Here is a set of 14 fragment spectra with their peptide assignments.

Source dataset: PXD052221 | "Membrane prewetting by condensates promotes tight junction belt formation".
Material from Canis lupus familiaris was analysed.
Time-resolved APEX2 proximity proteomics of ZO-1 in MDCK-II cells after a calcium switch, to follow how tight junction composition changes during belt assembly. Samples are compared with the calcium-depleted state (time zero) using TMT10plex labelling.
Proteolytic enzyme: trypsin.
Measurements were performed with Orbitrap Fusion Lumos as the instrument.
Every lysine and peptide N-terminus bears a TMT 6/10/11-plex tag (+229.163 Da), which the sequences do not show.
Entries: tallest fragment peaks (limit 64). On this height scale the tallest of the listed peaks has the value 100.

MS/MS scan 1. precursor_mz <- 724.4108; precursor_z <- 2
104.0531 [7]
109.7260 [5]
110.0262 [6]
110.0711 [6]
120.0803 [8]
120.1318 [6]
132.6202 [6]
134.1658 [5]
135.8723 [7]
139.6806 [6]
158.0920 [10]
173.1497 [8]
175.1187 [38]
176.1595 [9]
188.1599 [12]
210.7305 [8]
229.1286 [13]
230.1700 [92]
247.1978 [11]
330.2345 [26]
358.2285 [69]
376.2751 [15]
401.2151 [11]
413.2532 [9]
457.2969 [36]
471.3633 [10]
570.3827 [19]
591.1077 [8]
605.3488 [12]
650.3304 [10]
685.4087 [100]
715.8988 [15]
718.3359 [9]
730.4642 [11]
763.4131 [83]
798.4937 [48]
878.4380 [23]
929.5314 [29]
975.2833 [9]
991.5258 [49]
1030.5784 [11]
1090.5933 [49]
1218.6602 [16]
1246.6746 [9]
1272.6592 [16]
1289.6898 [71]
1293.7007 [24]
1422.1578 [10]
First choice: QVLDLMTTAAR
Estimated confidence: 0.99
Molecular formula: C59[13C]4H111N16[15N]O19S
Ions assigned:
m/z 175.1187: y1
m/z 650.3304: y6
m/z 763.4131: y7
m/z 878.4380: y8
m/z 991.5258: y9
m/z 1090.5933: y10
m/z 358.2285: b1
m/z 457.2969: b2
m/z 570.3827: b3
m/z 685.4087: b4
m/z 798.4937: b5
m/z 929.5314: b6
m/z 1030.5784: b7
m/z 158.0920: y1-17
m/z 229.1286: y2-17
m/z 401.2151: y4-17
m/z 330.2345: a1
m/z 715.8988: precursor-17(2+)
m/z 104.0531: immonium M
m/z 230.1700: tag ion

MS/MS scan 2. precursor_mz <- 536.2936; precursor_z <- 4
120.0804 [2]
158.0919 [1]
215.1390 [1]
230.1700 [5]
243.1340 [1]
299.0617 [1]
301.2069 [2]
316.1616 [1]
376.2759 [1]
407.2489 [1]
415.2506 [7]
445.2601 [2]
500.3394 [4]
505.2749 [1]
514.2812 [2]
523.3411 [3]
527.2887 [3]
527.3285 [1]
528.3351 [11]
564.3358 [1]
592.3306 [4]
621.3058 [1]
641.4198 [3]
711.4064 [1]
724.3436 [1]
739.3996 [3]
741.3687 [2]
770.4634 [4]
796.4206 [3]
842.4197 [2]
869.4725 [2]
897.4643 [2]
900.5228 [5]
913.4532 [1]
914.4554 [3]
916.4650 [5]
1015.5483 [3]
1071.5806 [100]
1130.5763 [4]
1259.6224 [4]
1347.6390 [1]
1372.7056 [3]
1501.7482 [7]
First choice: ANLIELEDDSHSGKR
Estimated confidence: 0.99
Molecular formula: C85[13C]8H154N24[15N]2O31
Ions assigned:
m/z 407.2489: y5(2+)
m/z 900.5228: y6
m/z 1015.5483: y7
m/z 1130.5763: y8
m/z 1259.6224: y9
m/z 1372.7056: y10
m/z 1501.7482: y11
m/z 301.2069: b1
m/z 415.2506: b2
m/z 528.3351: b3
m/z 641.4198: b4
m/z 770.4634: b5
m/z 158.0919: y1-17
m/z 621.3058: y9-18(2+)
m/z 500.3394: a3
m/z 1071.5806: precursor(2+)
m/z 230.1700: tag ion

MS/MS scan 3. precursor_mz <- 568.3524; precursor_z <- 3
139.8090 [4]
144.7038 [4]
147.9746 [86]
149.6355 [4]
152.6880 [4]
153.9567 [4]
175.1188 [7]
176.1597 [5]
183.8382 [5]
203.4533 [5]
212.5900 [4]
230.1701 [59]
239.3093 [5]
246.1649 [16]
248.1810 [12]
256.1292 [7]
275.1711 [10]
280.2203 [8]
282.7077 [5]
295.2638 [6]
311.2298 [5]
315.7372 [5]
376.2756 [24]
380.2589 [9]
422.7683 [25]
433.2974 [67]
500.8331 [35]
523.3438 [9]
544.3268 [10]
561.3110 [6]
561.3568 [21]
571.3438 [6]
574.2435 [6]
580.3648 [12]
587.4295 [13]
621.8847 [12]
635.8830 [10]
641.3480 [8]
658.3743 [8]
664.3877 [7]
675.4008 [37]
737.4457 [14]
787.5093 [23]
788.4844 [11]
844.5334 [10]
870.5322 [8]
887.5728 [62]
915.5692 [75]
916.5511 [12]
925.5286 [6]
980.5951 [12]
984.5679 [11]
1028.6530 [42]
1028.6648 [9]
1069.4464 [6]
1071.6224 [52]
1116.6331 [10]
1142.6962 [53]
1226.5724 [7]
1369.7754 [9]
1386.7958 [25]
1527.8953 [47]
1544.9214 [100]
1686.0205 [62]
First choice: KAEGALNQGK
Estimated confidence: 0.99
Molecular formula: C66[13C]12H134N17[15N]3O21
Ions assigned:
m/z 376.2756: y1
m/z 433.2974: y2
m/z 561.3568: y3
m/z 675.4008: y4
m/z 788.4844: y5
m/z 916.5511: y7
m/z 1116.6331: y9
m/z 587.4295: b1
m/z 787.5093: b3
m/z 844.5334: b4
m/z 422.7683: b4(2+)
m/z 915.5692: b5
m/z 1028.6530: b6
m/z 1142.6962: b7
m/z 635.8830: b8(2+)
m/z 664.3877: b9(2+)
m/z 544.3268: y3-17
m/z 658.3743: y4-17
m/z 887.5728: a5
m/z 230.1701: tag ion

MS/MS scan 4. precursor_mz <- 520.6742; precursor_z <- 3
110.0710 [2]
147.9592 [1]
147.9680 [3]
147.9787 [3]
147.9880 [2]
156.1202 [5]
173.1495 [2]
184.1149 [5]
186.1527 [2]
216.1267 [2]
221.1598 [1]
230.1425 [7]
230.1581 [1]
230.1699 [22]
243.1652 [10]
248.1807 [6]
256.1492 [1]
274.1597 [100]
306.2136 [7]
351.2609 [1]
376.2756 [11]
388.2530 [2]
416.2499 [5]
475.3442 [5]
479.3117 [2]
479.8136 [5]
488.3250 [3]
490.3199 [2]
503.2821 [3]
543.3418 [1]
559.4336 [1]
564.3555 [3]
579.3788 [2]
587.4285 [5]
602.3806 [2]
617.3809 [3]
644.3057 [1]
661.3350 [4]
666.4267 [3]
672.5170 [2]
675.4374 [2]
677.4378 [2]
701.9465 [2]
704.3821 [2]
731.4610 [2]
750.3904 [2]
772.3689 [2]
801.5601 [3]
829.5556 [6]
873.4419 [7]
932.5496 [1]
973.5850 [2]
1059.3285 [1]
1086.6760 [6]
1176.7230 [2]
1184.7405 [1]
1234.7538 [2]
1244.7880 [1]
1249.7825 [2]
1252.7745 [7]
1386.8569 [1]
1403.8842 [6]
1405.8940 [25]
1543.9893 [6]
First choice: KLEQQVK
Estimated confidence: 0.90
Molecular formula: C62[13C]12H129N14[15N]3O18
Ions assigned:
m/z 376.2756: y1
m/z 475.3442: y2
m/z 731.4610: y4
m/z 973.5850: y6
m/z 587.4285: b1
m/z 829.5556: b3
m/z 479.3117: b4(2+)
m/z 543.3418: b5(2+)
m/z 1184.7405: b6
m/z 559.4336: a1
m/z 672.5170: a2
m/z 801.5601: a3
m/z 230.1699: tag ion

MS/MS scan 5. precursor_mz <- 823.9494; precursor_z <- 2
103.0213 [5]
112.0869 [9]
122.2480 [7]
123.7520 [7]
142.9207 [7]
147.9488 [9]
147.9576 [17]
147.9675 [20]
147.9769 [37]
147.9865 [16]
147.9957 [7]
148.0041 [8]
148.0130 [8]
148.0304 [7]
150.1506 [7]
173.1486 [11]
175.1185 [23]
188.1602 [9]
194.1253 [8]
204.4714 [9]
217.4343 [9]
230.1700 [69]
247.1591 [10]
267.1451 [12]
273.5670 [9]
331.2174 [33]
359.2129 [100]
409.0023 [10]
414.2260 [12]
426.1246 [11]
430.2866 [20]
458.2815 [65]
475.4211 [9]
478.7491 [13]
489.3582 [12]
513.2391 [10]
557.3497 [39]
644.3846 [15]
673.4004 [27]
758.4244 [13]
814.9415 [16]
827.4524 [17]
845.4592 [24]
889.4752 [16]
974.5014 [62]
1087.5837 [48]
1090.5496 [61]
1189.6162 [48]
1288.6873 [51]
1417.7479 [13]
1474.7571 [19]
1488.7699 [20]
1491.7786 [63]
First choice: EVVSNSELLQSGR
Estimated confidence: 0.99
Molecular formula: C66[13C]4H120N19[15N]O25
Ions assigned:
m/z 175.1185: y1
m/z 673.4004: y6
m/z 889.4752: y8
m/z 1090.5496: y10
m/z 1189.6162: y11
m/z 1288.6873: y12
m/z 359.2129: b1
m/z 458.2815: b2
m/z 557.3497: b3
m/z 644.3846: b4
m/z 758.4244: b5
m/z 845.4592: b6
m/z 974.5014: b7
m/z 1087.5837: b8
m/z 827.4524: b6-18
m/z 331.2174: a1
m/z 430.2866: a2
m/z 814.9415: precursor-18(2+)
m/z 112.0869: immonium R-17
m/z 230.1700: tag ion

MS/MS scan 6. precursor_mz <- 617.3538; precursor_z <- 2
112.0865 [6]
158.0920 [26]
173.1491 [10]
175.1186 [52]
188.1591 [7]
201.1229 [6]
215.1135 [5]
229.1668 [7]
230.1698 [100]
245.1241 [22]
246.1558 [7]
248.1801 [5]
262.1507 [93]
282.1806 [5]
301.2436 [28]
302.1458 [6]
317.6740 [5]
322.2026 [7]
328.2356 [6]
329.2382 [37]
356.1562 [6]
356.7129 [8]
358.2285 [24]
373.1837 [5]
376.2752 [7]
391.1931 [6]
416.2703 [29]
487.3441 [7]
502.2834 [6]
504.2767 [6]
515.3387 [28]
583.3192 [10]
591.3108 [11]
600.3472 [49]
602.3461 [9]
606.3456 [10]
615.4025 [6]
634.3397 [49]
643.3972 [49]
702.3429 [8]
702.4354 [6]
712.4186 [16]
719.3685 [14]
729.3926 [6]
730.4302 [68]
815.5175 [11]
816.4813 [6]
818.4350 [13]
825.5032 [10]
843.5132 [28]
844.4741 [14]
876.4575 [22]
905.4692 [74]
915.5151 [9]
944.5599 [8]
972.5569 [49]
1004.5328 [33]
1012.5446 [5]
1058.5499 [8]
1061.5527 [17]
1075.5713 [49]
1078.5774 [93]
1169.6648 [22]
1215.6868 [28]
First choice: VSVQSLESR
Estimated confidence: 0.99
Molecular formula: C49[13C]4H93N14[15N]O18
Ions assigned:
m/z 175.1186: y1
m/z 262.1507: y2
m/z 391.1931: y3
m/z 504.2767: y4
m/z 591.3108: y5
m/z 719.3685: y6
m/z 818.4350: y7
m/z 905.4692: y8
m/z 329.2382: b1
m/z 416.2703: b2
m/z 515.3387: b3
m/z 643.3972: b4
m/z 730.4302: b5
m/z 843.5132: b6
m/z 972.5569: b7
m/z 158.0920: y1-17
m/z 245.1241: y2-17
m/z 373.1837: y3-18
m/z 702.3429: y6-17
m/z 712.4186: b5-18
m/z 825.5032: b6-18
m/z 301.2436: a1
m/z 487.3441: a3
m/z 615.4025: a4
m/z 702.4354: a5
m/z 815.5175: a6
m/z 944.5599: a7
m/z 201.1229: internal SL
m/z 112.0865: immonium R-17
m/z 230.1698: tag ion

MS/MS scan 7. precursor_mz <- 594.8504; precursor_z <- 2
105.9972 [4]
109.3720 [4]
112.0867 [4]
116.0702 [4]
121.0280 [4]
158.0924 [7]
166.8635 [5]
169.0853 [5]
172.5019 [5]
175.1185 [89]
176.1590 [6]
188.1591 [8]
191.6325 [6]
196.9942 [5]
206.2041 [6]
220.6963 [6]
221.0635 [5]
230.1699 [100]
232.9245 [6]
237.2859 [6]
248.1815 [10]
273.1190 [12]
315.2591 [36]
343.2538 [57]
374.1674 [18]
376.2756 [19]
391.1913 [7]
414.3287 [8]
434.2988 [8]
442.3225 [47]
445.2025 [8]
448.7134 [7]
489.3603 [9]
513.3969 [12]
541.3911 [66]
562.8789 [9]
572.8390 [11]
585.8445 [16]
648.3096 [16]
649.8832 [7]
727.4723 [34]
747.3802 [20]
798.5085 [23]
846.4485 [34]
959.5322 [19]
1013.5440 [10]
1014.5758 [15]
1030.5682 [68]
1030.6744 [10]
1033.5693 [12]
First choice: LVVWATDR
Estimated confidence: 0.99
Molecular formula: C52[13C]4H90N13[15N]O14
Ions assigned:
m/z 175.1185: y1
m/z 391.1913: y3
m/z 648.3096: y5
m/z 747.3802: y6
m/z 846.4485: y7
m/z 343.2538: b1
m/z 442.3225: b2
m/z 541.3911: b3
m/z 727.4723: b4
m/z 798.5085: b5
m/z 1014.5758: b7
m/z 158.0924: y1-17
m/z 273.1190: y2-17
m/z 374.1674: y3-17
m/z 445.2025: y4-17
m/z 315.2591: a1
m/z 414.3287: a2
m/z 513.3969: a3
m/z 585.8445: precursor-18(2+)
m/z 112.0867: immonium R-17
m/z 230.1699: tag ion

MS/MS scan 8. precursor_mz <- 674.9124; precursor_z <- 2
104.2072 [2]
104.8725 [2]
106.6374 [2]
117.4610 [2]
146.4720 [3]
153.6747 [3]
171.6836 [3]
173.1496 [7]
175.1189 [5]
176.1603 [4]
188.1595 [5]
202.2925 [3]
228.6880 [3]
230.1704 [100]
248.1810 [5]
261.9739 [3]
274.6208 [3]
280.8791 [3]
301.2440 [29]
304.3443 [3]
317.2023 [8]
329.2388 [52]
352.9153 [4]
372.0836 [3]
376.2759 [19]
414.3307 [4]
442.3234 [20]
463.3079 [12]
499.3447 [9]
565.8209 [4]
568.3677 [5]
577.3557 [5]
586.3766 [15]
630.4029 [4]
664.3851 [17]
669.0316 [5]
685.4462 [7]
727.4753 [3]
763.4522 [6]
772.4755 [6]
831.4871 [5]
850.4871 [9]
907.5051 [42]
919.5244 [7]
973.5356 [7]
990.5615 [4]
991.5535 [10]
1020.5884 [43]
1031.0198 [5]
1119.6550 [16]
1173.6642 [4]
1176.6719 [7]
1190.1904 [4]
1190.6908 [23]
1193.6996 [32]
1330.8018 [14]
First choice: VIGSVSNSK
Estimated confidence: 0.99
Molecular formula: C53[13C]8H107N13[15N]2O18
Ions assigned:
m/z 376.2759: y1
m/z 463.3079: y2
m/z 577.3557: y3
m/z 664.3851: y4
m/z 763.4522: y5
m/z 850.4871: y6
m/z 907.5051: y7
m/z 1020.5884: y8
m/z 329.2388: b1
m/z 442.3234: b2
m/z 499.3447: b3
m/z 586.3766: b4
m/z 685.4462: b5
m/z 772.4755: b6
m/z 568.3677: b4-18
m/z 301.2440: a1
m/z 414.3307: a2
m/z 230.1704: tag ion

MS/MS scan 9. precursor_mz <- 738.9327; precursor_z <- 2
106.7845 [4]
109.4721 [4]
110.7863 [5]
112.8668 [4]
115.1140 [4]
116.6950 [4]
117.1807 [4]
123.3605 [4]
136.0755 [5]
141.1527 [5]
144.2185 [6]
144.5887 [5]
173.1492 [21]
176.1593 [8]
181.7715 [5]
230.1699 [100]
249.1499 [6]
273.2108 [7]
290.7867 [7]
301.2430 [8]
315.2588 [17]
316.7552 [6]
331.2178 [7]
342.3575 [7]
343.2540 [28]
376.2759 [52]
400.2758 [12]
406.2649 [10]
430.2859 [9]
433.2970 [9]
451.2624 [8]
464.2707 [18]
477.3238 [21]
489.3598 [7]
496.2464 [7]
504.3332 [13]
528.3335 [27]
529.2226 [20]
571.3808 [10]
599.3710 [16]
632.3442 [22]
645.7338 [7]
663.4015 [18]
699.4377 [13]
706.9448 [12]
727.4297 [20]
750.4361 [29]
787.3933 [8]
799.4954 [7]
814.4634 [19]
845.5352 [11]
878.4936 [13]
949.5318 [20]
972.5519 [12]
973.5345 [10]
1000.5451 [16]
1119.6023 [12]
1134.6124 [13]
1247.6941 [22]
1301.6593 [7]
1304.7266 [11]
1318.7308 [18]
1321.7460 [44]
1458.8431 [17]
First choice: LGQAQSWTK
Estimated confidence: 0.99
Molecular formula: C61[13C]8H111N15[15N]2O18
Ions assigned:
m/z 376.2759: y1
m/z 477.3238: y2
m/z 663.4015: y3
m/z 750.4361: y4
m/z 878.4936: y5
m/z 949.5318: y6
m/z 1134.6124: y8
m/z 343.2540: b1
m/z 400.2758: b2
m/z 528.3335: b3
m/z 599.3710: b4
m/z 727.4297: b5
m/z 814.4634: b6
m/z 1000.5451: b7
m/z 315.2588: a1
m/z 571.3808: a4
m/z 699.4377: a5
m/z 972.5519: a7
m/z 230.1699: tag ion

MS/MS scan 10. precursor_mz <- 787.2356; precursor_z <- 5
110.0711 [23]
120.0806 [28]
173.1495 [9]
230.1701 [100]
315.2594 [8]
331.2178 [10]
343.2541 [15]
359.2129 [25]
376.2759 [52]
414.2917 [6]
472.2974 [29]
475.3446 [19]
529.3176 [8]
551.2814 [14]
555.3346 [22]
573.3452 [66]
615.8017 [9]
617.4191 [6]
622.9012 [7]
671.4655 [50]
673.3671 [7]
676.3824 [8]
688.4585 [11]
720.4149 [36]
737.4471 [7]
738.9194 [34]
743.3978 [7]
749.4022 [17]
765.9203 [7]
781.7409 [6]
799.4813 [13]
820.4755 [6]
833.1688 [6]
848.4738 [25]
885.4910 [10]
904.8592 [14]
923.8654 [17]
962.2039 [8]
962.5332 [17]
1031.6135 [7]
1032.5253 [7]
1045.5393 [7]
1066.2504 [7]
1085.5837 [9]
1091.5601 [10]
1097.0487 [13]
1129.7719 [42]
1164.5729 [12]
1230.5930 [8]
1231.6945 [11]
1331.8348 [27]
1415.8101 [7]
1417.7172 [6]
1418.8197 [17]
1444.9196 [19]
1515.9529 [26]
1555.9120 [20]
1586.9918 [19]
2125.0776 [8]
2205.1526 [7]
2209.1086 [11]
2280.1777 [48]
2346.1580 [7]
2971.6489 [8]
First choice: ELTFQNSDGSEVKEGEHAALSDTKPVVK
Estimated confidence: 0.99
Molecular formula: C161[13C]16H287N39[15N]4O56
Ions assigned:
m/z 376.2759: y1
m/z 475.3446: y2
m/z 671.4655: y4
m/z 1129.7719: y6
m/z 622.9012: y7(2+)
m/z 1331.8348: y8
m/z 1444.9196: y9
m/z 1515.9529: y10
m/z 1586.9918: y11
m/z 799.4813: y16(3+)
m/z 359.2129: b1
m/z 472.2974: b2
m/z 573.3452: b3
m/z 720.4149: b4
m/z 848.4738: b5
m/z 1164.5729: b8
m/z 2209.1086: b16
m/z 2346.1580: b17
m/z 555.3346: b3-18
m/z 1032.5253: b7-17
m/z 331.2178: a1
m/z 820.4755: a5
m/z 110.0711: immonium H
m/z 120.0806: immonium F
m/z 230.1701: tag ion

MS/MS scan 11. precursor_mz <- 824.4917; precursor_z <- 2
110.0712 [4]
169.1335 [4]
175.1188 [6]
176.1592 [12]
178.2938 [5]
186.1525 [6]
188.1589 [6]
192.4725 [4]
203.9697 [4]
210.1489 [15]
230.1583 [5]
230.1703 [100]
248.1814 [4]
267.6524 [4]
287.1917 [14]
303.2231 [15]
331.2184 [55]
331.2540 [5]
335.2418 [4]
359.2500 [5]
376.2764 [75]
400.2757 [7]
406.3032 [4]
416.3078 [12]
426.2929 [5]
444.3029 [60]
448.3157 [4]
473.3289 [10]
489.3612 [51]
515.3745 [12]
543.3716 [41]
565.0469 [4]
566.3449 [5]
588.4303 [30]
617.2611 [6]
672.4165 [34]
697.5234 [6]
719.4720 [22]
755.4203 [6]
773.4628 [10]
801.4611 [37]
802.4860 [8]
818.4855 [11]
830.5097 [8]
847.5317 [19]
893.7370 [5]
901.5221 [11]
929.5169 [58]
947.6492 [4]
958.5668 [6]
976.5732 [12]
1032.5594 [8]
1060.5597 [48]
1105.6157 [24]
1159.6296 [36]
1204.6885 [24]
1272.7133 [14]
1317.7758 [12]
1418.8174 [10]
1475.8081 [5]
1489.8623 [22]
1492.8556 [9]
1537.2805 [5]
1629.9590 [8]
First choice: TIVEEQMVLK
Estimated confidence: 0.99
Molecular formula: C68[13C]8H132N14[15N]2O21S
Ions assigned:
m/z 376.2764: y1
m/z 489.3612: y2
m/z 588.4303: y3
m/z 719.4720: y4
m/z 847.5317: y5
m/z 976.5732: y6
m/z 1105.6157: y7
m/z 1204.6885: y8
m/z 1317.7758: y9
m/z 331.2184: b1
m/z 444.3029: b2
m/z 543.3716: b3
m/z 672.4165: b4
m/z 801.4611: b5
m/z 929.5169: b6
m/z 1060.5597: b7
m/z 1159.6296: b8
m/z 1272.7133: b9
m/z 359.2500: y1-17
m/z 830.5097: y5-17
m/z 958.5668: y6-18
m/z 426.2929: b2-18
m/z 303.2231: a1
m/z 416.3078: a2
m/z 515.3745: a3
m/z 773.4628: a5
m/z 901.5221: a6
m/z 1032.5594: a7
m/z 230.1703: tag ion

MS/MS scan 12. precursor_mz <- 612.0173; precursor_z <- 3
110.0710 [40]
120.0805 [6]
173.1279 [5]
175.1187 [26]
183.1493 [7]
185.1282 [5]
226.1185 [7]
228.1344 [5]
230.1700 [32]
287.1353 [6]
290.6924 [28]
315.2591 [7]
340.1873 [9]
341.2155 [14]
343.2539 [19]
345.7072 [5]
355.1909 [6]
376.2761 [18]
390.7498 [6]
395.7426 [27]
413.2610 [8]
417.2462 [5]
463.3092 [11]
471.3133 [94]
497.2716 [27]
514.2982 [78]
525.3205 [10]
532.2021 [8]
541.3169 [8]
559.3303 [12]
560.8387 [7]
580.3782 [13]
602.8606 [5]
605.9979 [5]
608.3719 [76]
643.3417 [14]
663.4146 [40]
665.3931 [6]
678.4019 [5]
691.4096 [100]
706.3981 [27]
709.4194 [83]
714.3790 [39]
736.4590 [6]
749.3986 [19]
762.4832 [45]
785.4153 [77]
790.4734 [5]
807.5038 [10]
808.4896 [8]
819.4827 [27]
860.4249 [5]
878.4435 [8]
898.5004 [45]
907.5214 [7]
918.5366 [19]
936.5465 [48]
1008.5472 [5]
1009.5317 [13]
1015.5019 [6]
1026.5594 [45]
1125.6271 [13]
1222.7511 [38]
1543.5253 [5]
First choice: IQHTVQLAAEPLER
Estimated confidence: 0.99
Molecular formula: C78[13C]4H137N22[15N]O24
Ions assigned:
m/z 175.1187: y1
m/z 417.2462: y3
m/z 514.2982: y4
m/z 643.3417: y5
m/z 714.3790: y6
m/z 785.4153: y7
m/z 898.5004: y8
m/z 1026.5594: y9
m/z 1125.6271: y10
m/z 343.2539: b1
m/z 471.3133: b2
m/z 608.3719: b3
m/z 709.4194: b4
m/z 808.4896: b5
m/z 936.5465: b6
m/z 525.3205: b7(2+)
m/z 560.8387: b8(2+)
m/z 287.1353: y2-17
m/z 497.2716: y4-17
m/z 1008.5472: y9-18
m/z 1009.5317: y9-17
m/z 691.4096: b4-18
m/z 790.4734: b5-18
m/z 395.7426: b5-18(2+)
m/z 918.5366: b6-18
m/z 315.2591: a1
m/z 580.3782: a3
m/z 185.1282: internal LA
m/z 228.1344: internal VQ
m/z 340.1873: internal EPL
m/z 110.0710: immonium H
m/z 230.1700: tag ion

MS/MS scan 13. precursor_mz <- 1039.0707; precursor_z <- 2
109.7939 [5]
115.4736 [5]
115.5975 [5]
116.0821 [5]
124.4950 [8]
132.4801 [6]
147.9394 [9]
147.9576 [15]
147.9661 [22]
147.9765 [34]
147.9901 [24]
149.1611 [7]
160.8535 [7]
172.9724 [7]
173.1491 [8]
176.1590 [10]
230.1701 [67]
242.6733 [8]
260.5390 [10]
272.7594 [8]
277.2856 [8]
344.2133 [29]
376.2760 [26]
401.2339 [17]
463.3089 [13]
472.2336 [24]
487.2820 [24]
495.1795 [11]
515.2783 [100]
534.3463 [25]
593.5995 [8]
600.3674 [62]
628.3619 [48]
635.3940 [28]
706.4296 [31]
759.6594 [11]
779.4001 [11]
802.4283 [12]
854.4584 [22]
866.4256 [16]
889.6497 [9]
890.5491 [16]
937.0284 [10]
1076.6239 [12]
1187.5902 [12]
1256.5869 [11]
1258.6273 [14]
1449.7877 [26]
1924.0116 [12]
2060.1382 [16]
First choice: NGNLPEFGEAIATASK
Estimated confidence: 0.99
Molecular formula: C86[13C]8H151N21[15N]2O29
Ions assigned:
m/z 376.2760: y1
m/z 463.3089: y2
m/z 534.3463: y3
m/z 635.3940: y4
m/z 706.4296: y5
m/z 890.5491: y7
m/z 1076.6239: y9
m/z 1449.7877: y12
m/z 344.2133: b1
m/z 401.2339: b2
m/z 515.2783: b3
m/z 628.3619: b4
m/z 854.4584: b6
m/z 1187.5902: b9
m/z 1258.6273: b10
m/z 487.2820: a3
m/z 600.3674: a4
m/z 230.1701: tag ion

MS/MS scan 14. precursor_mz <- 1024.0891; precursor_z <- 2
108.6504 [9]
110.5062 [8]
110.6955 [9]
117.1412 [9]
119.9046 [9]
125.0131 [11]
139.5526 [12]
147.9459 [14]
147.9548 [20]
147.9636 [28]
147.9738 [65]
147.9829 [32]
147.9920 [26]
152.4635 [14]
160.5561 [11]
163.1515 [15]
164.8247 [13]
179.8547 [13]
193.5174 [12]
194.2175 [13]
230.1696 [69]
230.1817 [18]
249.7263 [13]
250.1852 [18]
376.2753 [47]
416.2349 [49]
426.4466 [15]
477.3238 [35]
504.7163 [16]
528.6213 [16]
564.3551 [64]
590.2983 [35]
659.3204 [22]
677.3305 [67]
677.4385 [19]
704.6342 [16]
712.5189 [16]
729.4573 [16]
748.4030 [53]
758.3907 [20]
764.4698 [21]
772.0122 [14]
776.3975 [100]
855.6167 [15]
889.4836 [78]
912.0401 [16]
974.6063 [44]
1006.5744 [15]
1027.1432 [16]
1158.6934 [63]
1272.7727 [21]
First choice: ADSSSVLPSPLSISTK
Estimated confidence: 0.99
Molecular formula: C84[13C]8H157N19[15N]2O30
Ions assigned:
m/z 376.2753: y1
m/z 477.3238: y2
m/z 564.3551: y3
m/z 677.4385: y4
m/z 764.4698: y5
m/z 974.6063: y7
m/z 1158.6934: y9
m/z 416.2349: b2
m/z 590.2983: b4
m/z 677.3305: b5
m/z 776.3975: b6
m/z 889.4836: b7
m/z 659.3204: b5-18
m/z 758.3907: b6-18
m/z 748.4030: a6
m/z 230.1696: tag ion